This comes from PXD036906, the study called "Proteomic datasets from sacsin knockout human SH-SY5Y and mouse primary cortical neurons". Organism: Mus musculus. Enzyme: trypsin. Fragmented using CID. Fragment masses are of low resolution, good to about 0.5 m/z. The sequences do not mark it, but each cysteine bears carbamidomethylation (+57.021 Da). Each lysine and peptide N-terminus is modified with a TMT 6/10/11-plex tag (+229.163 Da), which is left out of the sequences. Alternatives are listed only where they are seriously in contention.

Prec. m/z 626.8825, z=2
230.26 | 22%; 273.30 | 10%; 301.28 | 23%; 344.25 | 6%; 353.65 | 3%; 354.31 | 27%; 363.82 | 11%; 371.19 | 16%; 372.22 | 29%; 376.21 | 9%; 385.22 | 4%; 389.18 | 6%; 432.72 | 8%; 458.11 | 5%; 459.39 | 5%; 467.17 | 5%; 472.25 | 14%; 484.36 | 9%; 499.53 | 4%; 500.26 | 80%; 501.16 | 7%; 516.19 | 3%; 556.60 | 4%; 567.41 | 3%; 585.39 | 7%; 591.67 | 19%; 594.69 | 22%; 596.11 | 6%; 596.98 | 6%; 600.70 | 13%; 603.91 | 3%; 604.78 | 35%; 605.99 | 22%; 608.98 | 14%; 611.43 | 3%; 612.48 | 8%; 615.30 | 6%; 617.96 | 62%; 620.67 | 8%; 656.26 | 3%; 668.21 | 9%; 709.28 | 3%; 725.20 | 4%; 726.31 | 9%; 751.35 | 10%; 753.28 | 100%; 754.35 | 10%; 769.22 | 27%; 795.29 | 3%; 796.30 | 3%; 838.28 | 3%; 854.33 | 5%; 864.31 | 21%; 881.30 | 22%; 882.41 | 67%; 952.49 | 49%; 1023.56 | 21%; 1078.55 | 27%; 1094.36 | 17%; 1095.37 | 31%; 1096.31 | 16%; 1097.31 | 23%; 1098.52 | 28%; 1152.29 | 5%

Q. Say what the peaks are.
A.
mz,ion
753.28,y7
500.26,b3
882.41,b7
617.96,precursor-H2O++
952.49,y9
372.22,b2
769.22,b6
1078.55,b9
881.30,y8
371.19,y3
472.25,a3
751.35,b6-H2O
754.35,y7 isotope
668.21,b5
484.36,y4
501.16,b3 isotope
585.39,y5
344.25,a2
467.17,y4-NH3
656.26,y6
567.41,y5-H2O

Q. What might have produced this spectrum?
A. AAQPATLPVR
Certainty: 99%
Alternative assignments: -

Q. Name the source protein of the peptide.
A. Adenomatous polyposis coli protein 2 (Apc2, Q9Z1K7), residues 1532 to 1541.